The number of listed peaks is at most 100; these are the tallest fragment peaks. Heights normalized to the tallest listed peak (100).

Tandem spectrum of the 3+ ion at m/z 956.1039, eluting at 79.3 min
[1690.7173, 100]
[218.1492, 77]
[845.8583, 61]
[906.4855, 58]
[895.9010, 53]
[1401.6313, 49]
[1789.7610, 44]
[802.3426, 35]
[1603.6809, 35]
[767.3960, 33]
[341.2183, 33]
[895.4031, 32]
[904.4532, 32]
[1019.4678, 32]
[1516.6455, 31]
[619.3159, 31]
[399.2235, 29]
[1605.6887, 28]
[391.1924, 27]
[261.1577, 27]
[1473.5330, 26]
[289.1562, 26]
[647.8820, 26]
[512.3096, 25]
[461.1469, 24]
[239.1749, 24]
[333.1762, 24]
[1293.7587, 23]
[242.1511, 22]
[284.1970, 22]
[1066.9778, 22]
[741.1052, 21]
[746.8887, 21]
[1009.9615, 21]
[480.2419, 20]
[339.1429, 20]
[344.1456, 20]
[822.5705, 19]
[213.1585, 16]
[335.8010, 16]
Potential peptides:
1. GILGYTEDDIVSSDLN(-17.03)GDDHSSIFDAK | likely, 70%
Observed mass: 2865.290 Da
Ions assigned:
| m/z | ion |
|---|---|
| 213.16 | internal IV |
| 218.15 | y2 |
| 261.16 | internal IF |
| 284.20 | b3 |
| 333.18 | y3 |
| 341.22 | b4 |
| 344.15 | internal DDI |
| 461.15 | internal TEDD |
| 480.24 | y4 |
| 767.40 | y7 |
| 802.34 | y15++ |
| 845.86 | y16++ |
| 895.40 | y17++ |
| 895.90 | y17++ isotope |
| 904.45 | y8 |
| 1019.47 | y9 |
| 1066.98 | y20++ |
| 1401.63 | y13 |
| 1516.65 | y14 |
| 1603.68 | y15 |
| 1690.72 | y16 |
| 1789.76 | y17 |

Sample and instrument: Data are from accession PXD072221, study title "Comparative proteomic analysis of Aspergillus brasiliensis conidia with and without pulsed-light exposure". The sample originates from Aspergillus brasiliensis CBS 101740. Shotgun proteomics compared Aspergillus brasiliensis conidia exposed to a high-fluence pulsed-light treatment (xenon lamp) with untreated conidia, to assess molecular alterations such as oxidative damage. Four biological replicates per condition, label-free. Conditions of this sample: strain: CBS 101740; material: conidia; treatment: pulsed light; dose: 1.24 J/cm2. enzyme=trypsin. The mass spectrometer was Q Exactive HF.